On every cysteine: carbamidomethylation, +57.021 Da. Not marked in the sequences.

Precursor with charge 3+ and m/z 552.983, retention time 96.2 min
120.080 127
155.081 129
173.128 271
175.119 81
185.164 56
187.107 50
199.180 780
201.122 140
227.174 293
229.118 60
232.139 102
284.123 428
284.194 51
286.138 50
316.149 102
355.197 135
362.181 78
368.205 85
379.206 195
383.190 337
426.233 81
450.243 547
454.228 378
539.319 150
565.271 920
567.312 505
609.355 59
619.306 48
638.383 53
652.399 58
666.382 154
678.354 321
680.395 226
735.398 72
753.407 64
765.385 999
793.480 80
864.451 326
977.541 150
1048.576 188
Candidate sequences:
#1 LLPGEVALVSLDAFGR: 99%
Formula: C76H125N19O22
Monoisotopic mass: 1655.9247 Da
Intensity explained: 90%
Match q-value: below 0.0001
Measured neutral mass: 1655.927 Da
Labelled peaks:
175.12,y1
232.14,y2
379.21,y3
450.24,y4
565.27,y5
678.35,y6
765.39,y7
864.45,y8
977.54,y9
1048.58,y10
227.17,b2
609.36,b6
680.40,b7
793.48,b8
362.18,y3-NH3
199.18,a2
652.40,a7
155.08,int PG
173.13,int SL-CO
187.11,int VS
201.12,int SL
229.12,int EV
284.12,int PGE
284.19,int VAL
286.14,int GEV
316.15,int SLD
383.19,int PGEV
454.23,int PGEVA
567.31,int PGEVAL
120.08,immonium F

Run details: The sample originates from Marchantia polymorpha. Protease: trypsin. Mass spectrometer: Q Exactive Plus. Fragmentation method: HCD.